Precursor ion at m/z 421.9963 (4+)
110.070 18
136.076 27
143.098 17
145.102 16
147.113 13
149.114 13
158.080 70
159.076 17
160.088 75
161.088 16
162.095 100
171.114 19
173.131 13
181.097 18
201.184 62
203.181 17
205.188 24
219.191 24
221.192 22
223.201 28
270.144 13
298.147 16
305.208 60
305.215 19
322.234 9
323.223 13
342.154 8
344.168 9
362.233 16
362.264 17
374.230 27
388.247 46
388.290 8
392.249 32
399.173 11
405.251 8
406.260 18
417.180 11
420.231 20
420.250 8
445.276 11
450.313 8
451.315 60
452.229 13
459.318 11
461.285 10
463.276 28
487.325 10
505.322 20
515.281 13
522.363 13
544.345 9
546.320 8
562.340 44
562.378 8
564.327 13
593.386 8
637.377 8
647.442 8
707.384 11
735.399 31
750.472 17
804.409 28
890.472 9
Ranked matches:
* [iTRAQ8plex]-SATGNSILGEK[iTRAQ8plex] - confident, 99%
Mods: an iTRAQ 8-plex tag on the N-terminus and an iTRAQ 8-plex tag on K11 | Formula: C58[13C]14H125N19[15N]2O24 | Monoisotopic mass: 1683.9617 Da | Precursor mass error: -3.3 ppm | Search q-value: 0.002 | Order not shown by the fragments: G4-N5, S6-I7, G9-E10
Explained peaks: y(1)+ (451.32), y(2)-H2O+ (562.34), b(1)+ (392.25), b(5)+ (735.40), b(6)-H2O+ (804.41), b(2)+ (463.28), y(4)+ (750.47), b(3)+ (564.33), b(2)-H2O+ (445.28), b(3)-H2O+ (546.32), y(3)+ (637.38)

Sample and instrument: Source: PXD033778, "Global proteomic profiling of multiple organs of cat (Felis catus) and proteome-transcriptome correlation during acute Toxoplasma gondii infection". The sample derives from Felis catus. Sample conditions: time: 7 days post-infection. Enzymatic digestion was performed using trypsin. Acquisition was done on TripleTOF 5600.